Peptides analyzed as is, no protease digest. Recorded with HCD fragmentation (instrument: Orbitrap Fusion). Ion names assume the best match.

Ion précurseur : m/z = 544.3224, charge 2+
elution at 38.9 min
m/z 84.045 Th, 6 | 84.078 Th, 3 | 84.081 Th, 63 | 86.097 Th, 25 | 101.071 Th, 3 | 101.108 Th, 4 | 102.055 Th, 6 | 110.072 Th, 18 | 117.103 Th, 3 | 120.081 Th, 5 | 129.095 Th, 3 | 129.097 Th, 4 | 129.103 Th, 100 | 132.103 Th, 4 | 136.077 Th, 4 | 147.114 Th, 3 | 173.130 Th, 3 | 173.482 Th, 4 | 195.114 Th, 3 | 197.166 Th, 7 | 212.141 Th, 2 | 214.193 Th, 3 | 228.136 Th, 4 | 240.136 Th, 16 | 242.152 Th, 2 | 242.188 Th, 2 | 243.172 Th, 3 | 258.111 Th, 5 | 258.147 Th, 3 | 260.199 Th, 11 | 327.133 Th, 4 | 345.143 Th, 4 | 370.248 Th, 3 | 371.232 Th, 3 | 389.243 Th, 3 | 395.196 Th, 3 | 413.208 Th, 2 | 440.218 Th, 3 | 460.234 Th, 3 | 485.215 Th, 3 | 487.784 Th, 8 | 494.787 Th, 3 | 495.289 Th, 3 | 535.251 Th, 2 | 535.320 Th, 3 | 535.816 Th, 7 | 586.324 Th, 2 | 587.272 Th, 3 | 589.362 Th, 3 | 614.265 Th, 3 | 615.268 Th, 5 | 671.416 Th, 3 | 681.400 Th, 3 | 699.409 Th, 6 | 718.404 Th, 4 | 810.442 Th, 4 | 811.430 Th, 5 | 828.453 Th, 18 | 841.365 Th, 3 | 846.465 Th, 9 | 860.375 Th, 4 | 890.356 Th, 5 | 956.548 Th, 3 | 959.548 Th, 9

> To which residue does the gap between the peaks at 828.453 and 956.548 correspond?
The match is lysine (K): gap 128.095, residue mass 128.095.

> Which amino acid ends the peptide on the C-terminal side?
The residue is leucine or isoleucine (L/I).

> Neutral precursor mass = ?
M = (m/z − 1.00728) × 2 = 1086.630 Da.

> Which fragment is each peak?
m/z 132.103: y1 +L
m/z 260.199: y2 +K
m/z 389.243: y3 +E
m/z 589.362: y5 +SI
m/z 718.404: y6 +E
m/z 846.465: y7 +Q
m/z 959.548: y8 +I
m/z 242.188: b2 +KI
m/z 370.248: b3 +Q
m/z 586.324: b5 +ES
m/z 699.409: b6 +I
m/z 828.453: b7 +E
m/z 956.548: b8 +K
m/z 243.172: y2-NH3
m/z 371.232: y3-H2O
m/z 681.400: b6-H2O
m/z 810.442: b7-H2O
m/z 811.430: b7-NH3
m/z 101.108: a1
m/z 214.193: a2
m/z 671.416: a6
m/z 535.320: p-H2O++
m/z 535.816: p-NH3++
m/z 327.133: int QES-H2O
m/z 345.143: int QES
m/z 84.045: imm(E-H2O)
m/z 84.081: imm(K-NH3)
m/z 86.097: imm(L/I)
m/z 101.071: imm(Q)
m/z 102.055: imm(E)

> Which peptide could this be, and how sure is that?
1) KIQESIEKL (near certain, 99%)

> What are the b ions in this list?
b2, b3, b5, b6, b7 and b8.

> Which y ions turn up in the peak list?
y1, y2, y3, y5, y6, y7 and y8.

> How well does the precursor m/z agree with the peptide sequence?
Against the calculated m/z of 544.3215, the error is +1.6 ppm.